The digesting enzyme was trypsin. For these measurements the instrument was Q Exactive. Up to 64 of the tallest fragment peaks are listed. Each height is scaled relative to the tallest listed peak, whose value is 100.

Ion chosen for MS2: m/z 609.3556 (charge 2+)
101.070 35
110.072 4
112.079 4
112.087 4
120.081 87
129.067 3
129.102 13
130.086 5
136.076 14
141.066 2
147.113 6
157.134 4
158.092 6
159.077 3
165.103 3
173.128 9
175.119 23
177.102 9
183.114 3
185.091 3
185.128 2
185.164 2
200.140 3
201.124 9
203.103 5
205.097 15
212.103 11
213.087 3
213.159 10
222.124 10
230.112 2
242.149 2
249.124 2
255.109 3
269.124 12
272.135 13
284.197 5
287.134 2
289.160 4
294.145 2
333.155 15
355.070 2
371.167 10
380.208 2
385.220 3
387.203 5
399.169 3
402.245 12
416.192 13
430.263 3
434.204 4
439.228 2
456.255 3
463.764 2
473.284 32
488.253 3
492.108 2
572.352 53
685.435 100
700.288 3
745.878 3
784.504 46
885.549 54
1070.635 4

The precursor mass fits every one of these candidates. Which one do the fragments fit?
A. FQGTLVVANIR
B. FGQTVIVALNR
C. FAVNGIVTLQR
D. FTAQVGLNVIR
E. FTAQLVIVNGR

Answer: B, FGQTVIVALNR. The matched b and y ions number 9 for A, 12 for B, 2 for C, 3 for D and 3 for E.

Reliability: very strong, 99%
Fragment assignments: 101.070 imm(Q) | 112.087 imm(R-NH3) | 120.081 imm(F) | 157.134 internal AL-CO | 158.092 y1-NH3+ | 173.128 internal TV-CO | 175.119 y1+ | 177.102 a2+ | 183.114 internal TV-H2O | 185.128 internal AL | 185.164 internal VI-CO | 201.124 internal TV | 205.097 b2+ | 212.103 internal QT-H2O | 213.159 internal VI | 230.112 internal QT | 269.124 internal GQT-H2O | 272.135 y2-NH3+ | 284.197 internal IVA | 287.134 internal GQT | 289.160 y2+ | 333.155 b3+ | 385.220 y3-NH3+ | 402.245 y3+ | 416.192 b4-H2O+ | 434.204 b4+ | 456.255 y4-NH3+ | 473.284 y4+ | 572.352 y5+ | 685.435 y6+ | 784.504 y7+ | 885.549 y8+ | 1070.635 y10+